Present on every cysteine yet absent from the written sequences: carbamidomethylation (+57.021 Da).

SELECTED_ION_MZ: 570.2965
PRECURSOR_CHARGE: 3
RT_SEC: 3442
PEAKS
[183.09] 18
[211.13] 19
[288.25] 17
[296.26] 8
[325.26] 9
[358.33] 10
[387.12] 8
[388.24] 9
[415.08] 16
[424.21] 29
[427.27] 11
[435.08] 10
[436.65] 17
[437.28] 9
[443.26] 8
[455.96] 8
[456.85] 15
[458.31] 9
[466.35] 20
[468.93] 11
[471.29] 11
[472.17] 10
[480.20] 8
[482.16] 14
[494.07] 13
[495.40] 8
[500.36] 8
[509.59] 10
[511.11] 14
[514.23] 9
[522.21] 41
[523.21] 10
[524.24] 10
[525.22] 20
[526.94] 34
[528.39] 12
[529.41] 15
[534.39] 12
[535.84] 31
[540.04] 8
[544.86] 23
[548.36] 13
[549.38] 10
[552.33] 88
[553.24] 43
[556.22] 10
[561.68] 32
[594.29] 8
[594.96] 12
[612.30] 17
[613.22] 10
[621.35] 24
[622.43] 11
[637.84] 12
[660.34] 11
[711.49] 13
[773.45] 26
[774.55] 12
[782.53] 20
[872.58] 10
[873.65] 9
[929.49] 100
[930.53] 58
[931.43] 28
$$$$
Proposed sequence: RQM[+15.9949]DIIVSEVSM[+15.9949]IR
Confidence: confident
Runners-up: none
PTMs: oxidation on M3 and oxidation on M12 | Elemental formula: C70H125N21O24S2 | Theoretical neutral mass: 1707.8648 Da | Precursor error: +1.7 ppm | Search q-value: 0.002 | Protein match: DNA-directed RNA polymerase II subunit RPB2 (POLR2B, P30876) | Residues whose order the peaks leave open: R1-I5, I13-R14
Interpreted peaks:
y4: 522.21
b9-H2O(2+): 535.84
b6: 773.45
y5: 621.35
b9(2+): 544.86
y9(2+): 525.22
y2: 288.25
b12(2+): 711.49
b11(2+): 637.84
b6 M+1: 774.55
y8(2+): 468.93
b5: 660.34
y5 M+1: 622.43
y4 M+1: 523.21
b7: 872.58
y3: 435.08
b8(2+): 480.20
b10(2+): 594.29
b6(2+): 387.12

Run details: Origin (species): Homo sapiens. Proteins co-purifying with affinity-purified constructs from nucleosome/chromatin fractions of HEK293T cells were identified by mass spectrometry. The sample: strain: HEK293T; material: nucleosome/chromatin fraction; extract: affinity purification. Cleaved with trypsin. The fragment scans are low resolution (about ±0.5 m/z).